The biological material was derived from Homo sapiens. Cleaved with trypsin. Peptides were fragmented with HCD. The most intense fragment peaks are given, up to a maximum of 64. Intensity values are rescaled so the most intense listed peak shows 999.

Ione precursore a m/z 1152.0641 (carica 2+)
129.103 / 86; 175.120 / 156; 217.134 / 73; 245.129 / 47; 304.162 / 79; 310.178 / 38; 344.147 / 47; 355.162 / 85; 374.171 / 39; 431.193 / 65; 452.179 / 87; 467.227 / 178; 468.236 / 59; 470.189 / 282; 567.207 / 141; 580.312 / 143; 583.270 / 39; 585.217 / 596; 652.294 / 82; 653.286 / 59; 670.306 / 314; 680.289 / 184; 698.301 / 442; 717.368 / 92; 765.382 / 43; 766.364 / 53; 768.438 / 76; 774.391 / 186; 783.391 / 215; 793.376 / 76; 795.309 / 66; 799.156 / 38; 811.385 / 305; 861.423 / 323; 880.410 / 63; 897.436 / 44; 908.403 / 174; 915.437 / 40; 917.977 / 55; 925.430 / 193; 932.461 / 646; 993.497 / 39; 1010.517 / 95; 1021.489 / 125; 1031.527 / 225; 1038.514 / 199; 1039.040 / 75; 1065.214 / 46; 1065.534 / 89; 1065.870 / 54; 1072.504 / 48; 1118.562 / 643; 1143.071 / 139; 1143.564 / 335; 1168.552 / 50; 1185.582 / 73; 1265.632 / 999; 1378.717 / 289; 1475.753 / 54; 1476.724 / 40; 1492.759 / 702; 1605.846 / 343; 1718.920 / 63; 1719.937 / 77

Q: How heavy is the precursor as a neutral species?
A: It is 2302.114 Da, since (m/z − 1.00728) × 2 gives that value.

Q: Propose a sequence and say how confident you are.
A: (pyro)-QDKDDIINIFSVASGHLYER, strong, 90%

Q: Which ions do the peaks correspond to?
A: y_1 at 175.12, y_2 at 304.16, internal DDI at 344.15, b_3 at 355.16, b_4-18 at 452.18, y_3 at 467.23, b_4 at 470.19, b_5-18 at 567.21, y_4 at 580.31, b_5 at 585.22, a_6 at 670.31, b_6-18 at 680.29, b_6 at 698.30, y_5 at 717.37, b_14^2 at 765.38, y_6 at 774.39, a_7 at 783.39, b_7-18 at 793.38, b_7 at 811.39, y_7 at 861.42, a_8 at 897.44, b_8-17 at 908.40, y_8-17 at 915.44, b_8 at 925.43, y_8 at 932.46, a_9 at 1010.52, b_9-17 at 1021.49, y_9 at 1031.53, b_9 at 1038.51, y_18^2 at 1039.04, y_10 at 1118.56, p-18^2 at 1143.07, p-17^2 at 1143.56, b_10-17 at 1168.55, b_10 at 1185.58, y_11 at 1265.63, y_12 at 1378.72, y_13 at 1492.76, y_14 at 1605.85, y_15 at 1718.92, y_15 13C at 1719.94

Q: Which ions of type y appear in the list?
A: y1, y2, y3, y4, y5, y6, y7, y8, y9, y10, y11, y12, y13, y14, y15 and y18.